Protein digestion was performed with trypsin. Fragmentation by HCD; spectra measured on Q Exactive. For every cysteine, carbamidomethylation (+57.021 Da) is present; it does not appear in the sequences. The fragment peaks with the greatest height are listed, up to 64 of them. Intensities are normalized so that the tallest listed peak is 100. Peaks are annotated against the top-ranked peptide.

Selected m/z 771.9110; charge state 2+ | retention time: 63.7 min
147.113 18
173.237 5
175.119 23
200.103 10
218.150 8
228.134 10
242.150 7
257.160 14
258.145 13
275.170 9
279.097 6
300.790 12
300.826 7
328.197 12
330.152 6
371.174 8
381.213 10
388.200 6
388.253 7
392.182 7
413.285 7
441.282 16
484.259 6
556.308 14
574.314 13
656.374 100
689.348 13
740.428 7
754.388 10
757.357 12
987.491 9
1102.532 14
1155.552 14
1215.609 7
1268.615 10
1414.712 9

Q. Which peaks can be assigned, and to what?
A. y1 147.11, GAA internal 200.10, LN internal 228.13, LQ internal 242.15, b3 257.16, y2-NH3 258.15, y2 275.17, b4 328.20, y3 388.25, a5 413.29, b5 441.28, b6 556.31, y5 574.31, y6 689.35, b8 740.43, y9 987.49, y10 1102.53, b12 1155.55, y11 1215.61, y14 1414.71

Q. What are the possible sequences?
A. KGAAIDALNDGELQK (99%)

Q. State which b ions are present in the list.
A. b3, b4, b5, b6, b8 and b12.